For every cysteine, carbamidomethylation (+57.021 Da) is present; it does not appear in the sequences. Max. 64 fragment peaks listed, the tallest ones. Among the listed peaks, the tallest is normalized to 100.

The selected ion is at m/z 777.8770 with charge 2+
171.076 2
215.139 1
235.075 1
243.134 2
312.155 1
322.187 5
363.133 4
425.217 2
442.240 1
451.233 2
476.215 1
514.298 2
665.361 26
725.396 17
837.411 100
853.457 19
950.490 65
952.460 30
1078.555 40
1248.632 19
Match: LESM[Oxidation]QIGDTIEFR
Reliability: 99%
Mods: oxidation on M4
Formula: C66H107N17O24S
Theoretical neutral mass: 1553.7396 Da
Precursor mass error: -0.1 ppm
Intensity explained: 79%
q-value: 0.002
Source protein: NADH-cytochrome b5 reductase 3 (CYB5R3, P00387)
Organism: Homo sapiens
Observed mass: 1553.739 Da
Order not fixed by the main ion series: L1-E2, S3-M4, G7-D8, T9-I10, F12-R13
Annotation: 215.139 is a2 | 235.075 is int SM[Oxidation] | 243.134 is b2 | 312.155 is b3-18 | 322.187 is y2 | 363.133 is int SM[Oxidation]Q | 451.233 is y3 | 476.215 is int SM[Oxidation]QI | 665.361 is y5 | 837.411 is y7 | 950.490 is y8 | 1078.555 is y9 | 1248.632 is y11-64

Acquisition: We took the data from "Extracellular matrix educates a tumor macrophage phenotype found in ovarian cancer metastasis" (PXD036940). The specimen is from Homo sapiens. Sample conditions: clinical group: ovarian cancer metastasis; extract: ECM enrichment, urea solubilization, trypsin digest. Digestion of the proteins employed trypsin. Acquisition instrument: Q Exactive.